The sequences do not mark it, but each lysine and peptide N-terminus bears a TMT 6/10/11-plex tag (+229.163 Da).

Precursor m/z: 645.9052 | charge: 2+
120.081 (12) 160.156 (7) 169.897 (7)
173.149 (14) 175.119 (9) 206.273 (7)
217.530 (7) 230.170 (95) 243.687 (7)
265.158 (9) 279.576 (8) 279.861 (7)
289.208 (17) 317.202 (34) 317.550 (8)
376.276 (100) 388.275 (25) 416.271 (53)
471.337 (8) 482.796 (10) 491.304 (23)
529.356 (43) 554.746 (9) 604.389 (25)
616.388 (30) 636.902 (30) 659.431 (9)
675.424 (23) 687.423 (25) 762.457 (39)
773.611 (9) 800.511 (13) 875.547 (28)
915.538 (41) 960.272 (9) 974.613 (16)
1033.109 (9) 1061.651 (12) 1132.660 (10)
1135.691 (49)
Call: SVLSALDK
Chance of being right: 0.99
Next best: none in contention
Elemental formula: C52[13C]8H105N11[15N]2O17 | Explained intensity: 75% | Backbone bonds with an ion: 7 of 7 | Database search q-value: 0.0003 | Species: Canis lupus | Observed mass: 1289.796 Da | Residues the ladder does not order: none
Peak identities:
230.17 → cleaved tag
289.21 → a1
317.20 → b1
376.28 → y1
388.28 → a2
416.27 → b2
491.30 → y2
529.36 → b3
604.39 → y3
616.39 → b4
636.90 → prec-H2O++
659.43 → a5
675.42 → y4
687.42 → b5
762.46 → y5
800.51 → b6
875.55 → y6
915.54 → b7
974.61 → y7

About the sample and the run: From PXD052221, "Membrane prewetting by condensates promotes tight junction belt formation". Sample origin: Canis lupus familiaris. Experimental condition: strain: MDCK-II. Cleavage enzyme: trypsin. Tandem mass spectra were obtained on Orbitrap Fusion Lumos.